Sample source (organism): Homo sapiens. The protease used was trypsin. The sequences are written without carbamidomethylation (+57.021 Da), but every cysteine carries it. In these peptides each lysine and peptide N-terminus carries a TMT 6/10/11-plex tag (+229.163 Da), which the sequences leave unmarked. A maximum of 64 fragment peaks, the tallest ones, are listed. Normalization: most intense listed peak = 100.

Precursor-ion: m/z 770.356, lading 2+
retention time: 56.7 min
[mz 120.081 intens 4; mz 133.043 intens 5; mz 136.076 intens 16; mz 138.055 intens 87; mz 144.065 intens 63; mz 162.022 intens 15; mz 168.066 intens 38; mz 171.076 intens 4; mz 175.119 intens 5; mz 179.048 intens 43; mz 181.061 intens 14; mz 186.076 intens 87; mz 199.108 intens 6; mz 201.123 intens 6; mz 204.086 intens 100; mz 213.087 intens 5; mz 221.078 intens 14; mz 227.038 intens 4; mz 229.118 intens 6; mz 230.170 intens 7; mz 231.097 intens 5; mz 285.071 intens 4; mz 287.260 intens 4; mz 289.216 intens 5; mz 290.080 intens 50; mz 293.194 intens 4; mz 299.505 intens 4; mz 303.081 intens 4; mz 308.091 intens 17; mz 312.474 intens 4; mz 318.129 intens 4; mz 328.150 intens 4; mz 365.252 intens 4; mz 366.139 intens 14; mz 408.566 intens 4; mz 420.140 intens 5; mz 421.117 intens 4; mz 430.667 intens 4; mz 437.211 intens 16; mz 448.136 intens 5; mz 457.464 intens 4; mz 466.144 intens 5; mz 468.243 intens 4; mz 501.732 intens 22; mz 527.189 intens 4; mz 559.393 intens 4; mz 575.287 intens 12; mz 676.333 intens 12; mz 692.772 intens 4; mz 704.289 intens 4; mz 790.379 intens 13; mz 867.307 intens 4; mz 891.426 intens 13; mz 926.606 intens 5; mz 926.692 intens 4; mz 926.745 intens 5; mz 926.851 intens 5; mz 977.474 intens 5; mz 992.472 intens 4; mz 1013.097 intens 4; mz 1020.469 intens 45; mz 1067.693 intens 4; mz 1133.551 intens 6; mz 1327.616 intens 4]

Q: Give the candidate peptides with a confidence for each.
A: SEETNTEIVEC
Est. probability: 99%

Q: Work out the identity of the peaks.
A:
| m/z | ion |
|---|---|
| 179.05 | y1 |
| 308.09 | y2 |
| 575.29 | b3 |
| 676.33 | b4 |
| 790.38 | b5 |
| 891.43 | b6 |
| 1020.47 | b7 |
| 1133.55 | b8 |
| 290.08 | y2-H2O |
| 992.47 | a7 |
| 133.04 | C(cam) immonium |
| 230.17 | cleaved tag |

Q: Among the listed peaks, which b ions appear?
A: b3, b4, b5, b6, b7 and b8.